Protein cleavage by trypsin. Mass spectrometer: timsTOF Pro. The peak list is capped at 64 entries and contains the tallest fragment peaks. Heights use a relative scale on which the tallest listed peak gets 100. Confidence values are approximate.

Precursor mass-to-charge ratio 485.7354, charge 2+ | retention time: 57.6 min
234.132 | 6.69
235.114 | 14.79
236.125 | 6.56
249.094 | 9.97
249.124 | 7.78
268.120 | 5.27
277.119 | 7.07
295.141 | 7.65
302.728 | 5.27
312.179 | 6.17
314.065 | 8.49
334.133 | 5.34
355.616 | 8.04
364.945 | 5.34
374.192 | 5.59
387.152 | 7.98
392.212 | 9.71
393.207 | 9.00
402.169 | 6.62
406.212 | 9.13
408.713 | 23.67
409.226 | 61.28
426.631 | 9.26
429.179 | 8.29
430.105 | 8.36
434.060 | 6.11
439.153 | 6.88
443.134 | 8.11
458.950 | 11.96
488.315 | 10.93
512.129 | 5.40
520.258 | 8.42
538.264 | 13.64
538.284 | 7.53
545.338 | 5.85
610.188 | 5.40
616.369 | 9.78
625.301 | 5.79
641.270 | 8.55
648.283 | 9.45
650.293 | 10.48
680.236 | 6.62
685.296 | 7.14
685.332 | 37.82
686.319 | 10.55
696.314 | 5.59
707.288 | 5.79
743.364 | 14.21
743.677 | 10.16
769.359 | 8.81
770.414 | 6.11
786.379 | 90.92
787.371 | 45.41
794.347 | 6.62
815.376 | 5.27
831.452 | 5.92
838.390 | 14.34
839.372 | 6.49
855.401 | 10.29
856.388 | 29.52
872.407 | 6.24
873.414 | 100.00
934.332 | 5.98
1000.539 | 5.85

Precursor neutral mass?
Subtract 1.00728 from the m/z and multiply the result by 2: 969.456 Da.

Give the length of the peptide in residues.
Residue count: 8.

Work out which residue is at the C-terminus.
Arginine (R)

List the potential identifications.
#1 PSTFEPHR 99%

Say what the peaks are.
873.414 y(7), 786.379 y(6), 409.226 y(3), 685.332 y(5), 856.388 y(7)-NH3, 235.114 int. PH, 538.264 y(4), 855.401 y(7)-H2O, 769.359 y(6)-NH3, 520.258 y(4)-H2O, 312.179 y(2)

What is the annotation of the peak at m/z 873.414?
You are looking at y(7) at m/z 873.414, which corresponds to the last 7 residues (STFEPHR), charge 1+.

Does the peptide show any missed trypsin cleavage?
Missed sites: 0.

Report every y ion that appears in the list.
y2, y3, y4, y5, y6 and y7.

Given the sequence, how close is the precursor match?
With a calculated m/z of 485.7407, the error comes to -10.9 ppm.